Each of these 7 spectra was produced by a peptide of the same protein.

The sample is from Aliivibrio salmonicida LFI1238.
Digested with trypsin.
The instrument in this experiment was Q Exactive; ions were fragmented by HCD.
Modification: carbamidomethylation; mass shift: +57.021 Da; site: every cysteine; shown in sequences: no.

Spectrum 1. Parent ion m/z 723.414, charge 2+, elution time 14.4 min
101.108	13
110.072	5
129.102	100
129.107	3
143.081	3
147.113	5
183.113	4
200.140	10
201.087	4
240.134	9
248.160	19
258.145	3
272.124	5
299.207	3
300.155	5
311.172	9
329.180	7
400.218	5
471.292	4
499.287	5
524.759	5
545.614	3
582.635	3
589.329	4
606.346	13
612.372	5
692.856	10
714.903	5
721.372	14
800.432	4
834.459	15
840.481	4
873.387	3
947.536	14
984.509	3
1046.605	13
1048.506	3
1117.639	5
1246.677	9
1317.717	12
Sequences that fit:
- KAEAVLLDTEKTK - 99%
Ion assignments:
101.108	13	a1
110.072	5	?
129.102	100	y1-H2O
129.107	3	?
143.081	3	?
147.113	5	y1
183.113	4	b2-NH3
200.140	10	b2
201.087	4	int. AE
240.134	9	int. EK-H2O
248.160	19	y2
258.145	3	int. EK
272.124	5	int. AEA
299.207	3	?
300.155	5	int. EAV
311.172	9	b3-H2O
329.180	7	b3
400.218	5	b4
471.292	4	a5
499.287	5	b5
524.759	5	?
545.614	3	?
582.635	3	?
589.329	4	?
606.346	13	y5
612.372	5	b6
692.856	10	?
714.903	5	parent-NH3++
721.372	14	y6
800.432	4	?
834.459	15	y7
840.481	4	b8
873.387	3	?
947.536	14	y8
984.509	3	?
1046.605	13	y9
1048.506	3	?
1117.639	5	y10
1246.677	9	y11
1317.717	12	y12

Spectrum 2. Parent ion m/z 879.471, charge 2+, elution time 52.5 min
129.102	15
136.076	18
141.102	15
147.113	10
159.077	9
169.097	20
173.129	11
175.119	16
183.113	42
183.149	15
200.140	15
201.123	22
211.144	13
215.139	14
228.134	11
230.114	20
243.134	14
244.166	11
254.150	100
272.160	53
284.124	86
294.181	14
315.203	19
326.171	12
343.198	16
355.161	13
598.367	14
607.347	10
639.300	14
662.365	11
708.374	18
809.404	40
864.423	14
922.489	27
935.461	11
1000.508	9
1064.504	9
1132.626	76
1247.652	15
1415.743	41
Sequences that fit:
- ISAAPADPILGLTDEFK - 99%
Ion assignments:
129.102	15	y1-H2O
136.076	18	?
141.102	15	int. AP-CO
147.113	10	y1
159.077	9	int. SA
169.097	20	int. AP
173.129	11	a2
175.119	16	?
183.113	42	b2-H2O
183.149	15	int. PI-CO
200.140	15	?
201.123	22	b2
211.144	13	int. PI
215.139	14	int. LT
228.134	11	?
230.114	20	int. SAA
243.134	14	?
244.166	11	a3
254.150	100	b3-H2O
272.160	53	b3
284.124	86	int. PAD
294.181	14	y2
315.203	19	a4
326.171	12	int. DPI
343.198	16	b4
355.161	13	int. APAD
598.367	14	?
607.347	10	int. PADPIL
639.300	14	y5
662.365	11	?
708.374	18	y13++
809.404	40	y7
864.423	14	?
922.489	27	y8
935.461	11	?
1000.508	9	?
1064.504	9	?
1132.626	76	y10
1247.652	15	y11
1415.743	41	y13

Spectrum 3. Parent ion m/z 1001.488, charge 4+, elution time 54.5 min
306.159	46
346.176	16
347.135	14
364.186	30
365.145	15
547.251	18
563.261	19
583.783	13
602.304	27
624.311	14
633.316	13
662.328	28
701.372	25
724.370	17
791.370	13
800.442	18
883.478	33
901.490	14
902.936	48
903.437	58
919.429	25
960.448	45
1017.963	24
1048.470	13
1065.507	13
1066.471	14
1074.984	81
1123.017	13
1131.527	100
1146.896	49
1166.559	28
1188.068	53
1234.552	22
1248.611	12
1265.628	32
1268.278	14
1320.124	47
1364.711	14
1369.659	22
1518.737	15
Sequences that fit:
- SIYSNPPAHGAAVVTYILNDDALRTEWEQEVQEMR - 99%
Ion assignments:
306.159	46	y2
346.176	16	b3-H2O
347.135	14	int. YSN-H2O
364.186	30	b3
365.145	15	int. YSN
547.251	18	b5-H2O
563.261	19	y4
583.783	13	b12++
602.304	27	?
624.311	14	b13-H2O++
633.316	13	b13++
662.328	28	y5
701.372	25	?
724.370	17	b15-H2O++
791.370	13	y6
800.442	18	?
883.478	33	?
901.490	14	?
902.936	48	y14++
903.437	58	y14++ iso1
919.429	25	y7
960.448	45	y15++
1017.963	24	y16++
1048.470	13	y8
1065.507	13	?
1066.471	14	y17-NH3++
1074.984	81	y17++
1123.017	13	y18-NH3++
1131.527	100	y18++
1146.896	49	y30+++
1166.559	28	b12
1188.068	53	y19++
1234.552	22	y9
1248.611	12	b13-NH3
1265.628	32	b13
1268.278	14	y33+++
1320.124	47	y21++
1364.711	14	?
1369.659	22	y22++
1518.737	15	y26++

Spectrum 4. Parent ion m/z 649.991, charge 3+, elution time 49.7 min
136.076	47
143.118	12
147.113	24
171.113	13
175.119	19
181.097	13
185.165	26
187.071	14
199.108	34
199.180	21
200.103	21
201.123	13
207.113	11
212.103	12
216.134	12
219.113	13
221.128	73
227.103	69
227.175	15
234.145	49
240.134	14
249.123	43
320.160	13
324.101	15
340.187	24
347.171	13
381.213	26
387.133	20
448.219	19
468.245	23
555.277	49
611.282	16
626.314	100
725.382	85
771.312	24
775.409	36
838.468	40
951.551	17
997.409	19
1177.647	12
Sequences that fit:
- TFAQYCPELLVASSFSK - 99%
Ion assignments:
136.076	47	imm Y
143.118	12	int. VA-CO
147.113	24	y1
171.113	13	int. VA
175.119	19	?
181.097	13	?
185.165	26	?
187.071	14	?
199.108	34	int. PE-CO
199.180	21	int. LL-CO
200.103	21	int. AQ
201.123	13	?
207.113	11	?
212.103	12	?
216.134	12	y2-H2O
219.113	13	int. FA
221.128	73	a2
227.103	69	int. PE
227.175	15	int. LL
234.145	49	y2
240.134	14	?
249.123	43	b2
320.160	13	b3
324.101	15	int. YC
340.187	24	int. PEL
347.171	13	int. FAQ
381.213	26	y3
387.133	20	int. CPE
448.219	19	b4
468.245	23	y4
555.277	49	y5
611.282	16	b5
626.314	100	y6
725.382	85	y7
771.312	24	b6
775.409	36	?
838.468	40	y8
951.551	17	y9
997.409	19	b8
1177.647	12	y11

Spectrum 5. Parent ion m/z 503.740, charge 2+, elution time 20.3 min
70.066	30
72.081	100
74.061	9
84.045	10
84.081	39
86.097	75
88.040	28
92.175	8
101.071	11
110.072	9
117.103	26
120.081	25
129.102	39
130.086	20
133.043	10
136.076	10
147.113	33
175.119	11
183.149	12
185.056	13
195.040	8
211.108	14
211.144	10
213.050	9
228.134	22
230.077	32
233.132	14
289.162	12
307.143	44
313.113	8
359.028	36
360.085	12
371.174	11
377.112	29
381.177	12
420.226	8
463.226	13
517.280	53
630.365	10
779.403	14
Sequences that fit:
- DNM[Oxidation]LPLCK - 99%
Ion assignments:
70.066	30	imm P
72.081	100	?
74.061	9	?
84.045	10	?
84.081	39	imm K-NH3
86.097	75	imm L/I
88.040	28	a1
92.175	8	?
101.071	11	?
110.072	9	?
117.103	26	?
120.081	25	?
129.102	39	y1-H2O
130.086	20	y1-NH3
133.043	10	imm C(cam)
136.076	10	?
147.113	33	y1
175.119	11	?
183.149	12	int. LP-CO
185.056	13	?
195.040	8	?
211.108	14	?
211.144	10	int. LP
213.050	9	b2-NH3
228.134	22	?
230.077	32	b2
233.132	14	?
289.162	12	?
307.143	44	y2
313.113	8	b3-CH4SO
359.028	36	?
360.085	12	b3-NH3
371.174	11	int. PLC
377.112	29	b3
381.177	12	?
420.226	8	y3
463.226	13	?
517.280	53	y4
630.365	10	y5
779.403	14	?

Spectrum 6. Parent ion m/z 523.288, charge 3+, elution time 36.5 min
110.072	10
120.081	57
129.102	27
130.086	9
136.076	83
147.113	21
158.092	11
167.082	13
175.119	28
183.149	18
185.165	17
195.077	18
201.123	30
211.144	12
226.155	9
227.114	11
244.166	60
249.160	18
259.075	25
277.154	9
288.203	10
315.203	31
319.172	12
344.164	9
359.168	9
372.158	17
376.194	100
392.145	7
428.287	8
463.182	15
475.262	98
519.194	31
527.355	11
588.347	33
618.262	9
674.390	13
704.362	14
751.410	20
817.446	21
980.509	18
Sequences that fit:
- LKDEFAIYIVGSGR - 99%
Ion assignments:
110.072	10	?
120.081	57	imm F
129.102	27	?
130.086	9	?
136.076	83	imm Y
147.113	21	?
158.092	11	y1-NH3
167.082	13	?
175.119	28	y1
183.149	18	?
185.165	17	?
195.077	18	?
201.123	30	?
211.144	12	?
226.155	9	?
227.114	11	?
244.166	60	?
249.160	18	int. IY-CO
259.075	25	?
277.154	9	int. IY
288.203	10	?
315.203	31	?
319.172	12	y3
344.164	9	?
359.168	9	y4-NH3
372.158	17	?
376.194	100	y4
392.145	7	int. DEF
428.287	8	?
463.182	15	int. DEFA
475.262	98	y5
519.194	31	?
527.355	11	?
588.347	33	y6
618.262	9	?
674.390	13	?
704.362	14	b6
751.410	20	y7
817.446	21	b7
980.509	18	b8

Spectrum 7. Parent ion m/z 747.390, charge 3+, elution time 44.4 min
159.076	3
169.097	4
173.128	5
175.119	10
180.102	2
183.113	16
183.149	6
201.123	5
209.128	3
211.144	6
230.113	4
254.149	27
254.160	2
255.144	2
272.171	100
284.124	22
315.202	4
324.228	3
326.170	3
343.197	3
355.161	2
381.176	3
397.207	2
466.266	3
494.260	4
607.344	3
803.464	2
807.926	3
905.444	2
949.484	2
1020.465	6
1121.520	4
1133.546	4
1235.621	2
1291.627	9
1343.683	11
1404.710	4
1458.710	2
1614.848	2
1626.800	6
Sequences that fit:
- ISAAPADPILGLTDEFKNDPR - 99%
Ion assignments:
159.076	3	int. SA
169.097	4	int. AP
173.128	5	a2
175.119	10	y1
180.102	2	?
183.113	16	b2-H2O
183.149	6	int. PI-CO
201.123	5	b2
209.128	3	?
211.144	6	int. PI
230.113	4	int. SAA
254.149	27	b3-H2O
254.160	2	y2-H2O
255.144	2	y2-NH3
272.171	100	y2
284.124	22	int. PAD
315.202	4	a4
324.228	3	int. PIL
326.170	3	int. DPI
343.197	3	b4
355.161	2	int. APAD
381.176	3	int. PADP
397.207	2	int. ADPI
466.266	3	?
494.260	4	int. PADPI
607.344	3	int. PADPIL
803.464	2	?
807.926	3	y14++
905.444	2	y7
949.484	2	y17++
1020.465	6	y8
1121.520	4	y9
1133.546	4	?
1235.621	2	?
1291.627	9	y11
1343.683	11	?
1404.710	4	y12
1458.710	2	?
1614.848	2	y14
1626.800	6	?

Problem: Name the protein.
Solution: Aminotransferase (aspC, B6EMI6).

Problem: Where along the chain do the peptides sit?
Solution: ISAAPADPILGLTDEFK (8-24), ISAAPADPILGLTDEFKNDPR (8-28), KAEAVLLDTEKTK (54-66), TFAQYCPELLVASSFSK (233-249), SIYSNPPAHGAAVVTYILNDDALRTEWEQEVQEMR (284-318), LKDEFAIYIVGSGR (364-377), DNMLPLCK (386-393).

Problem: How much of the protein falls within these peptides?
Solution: 108 of its 399 residues (27%).